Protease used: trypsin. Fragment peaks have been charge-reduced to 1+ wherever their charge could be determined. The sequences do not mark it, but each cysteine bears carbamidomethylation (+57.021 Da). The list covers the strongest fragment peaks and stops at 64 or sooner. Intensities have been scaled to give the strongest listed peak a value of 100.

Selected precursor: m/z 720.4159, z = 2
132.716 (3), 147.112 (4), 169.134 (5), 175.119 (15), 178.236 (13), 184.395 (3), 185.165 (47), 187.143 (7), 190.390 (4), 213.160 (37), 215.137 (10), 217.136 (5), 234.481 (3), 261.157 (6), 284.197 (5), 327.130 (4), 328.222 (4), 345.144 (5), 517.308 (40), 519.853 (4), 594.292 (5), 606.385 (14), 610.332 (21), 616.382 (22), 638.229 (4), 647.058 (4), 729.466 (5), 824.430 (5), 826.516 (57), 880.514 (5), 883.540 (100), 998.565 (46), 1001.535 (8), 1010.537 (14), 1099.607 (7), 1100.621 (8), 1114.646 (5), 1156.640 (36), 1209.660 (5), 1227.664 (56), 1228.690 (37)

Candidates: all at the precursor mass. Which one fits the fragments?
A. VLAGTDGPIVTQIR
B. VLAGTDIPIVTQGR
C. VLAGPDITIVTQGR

Best fit: A

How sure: 0.99
Peak annotations: 175.119: y1, 185.165: a2, 213.160: b2, 284.197: b3, 345.144: int AGTD, 517.308: y4, 616.382: y5, 729.466: y6, 826.516: y7, 883.540: y8, 998.565: y9, 1099.607: y10, 1156.640: y11, 1209.660: y12-H2O, 1227.664: y12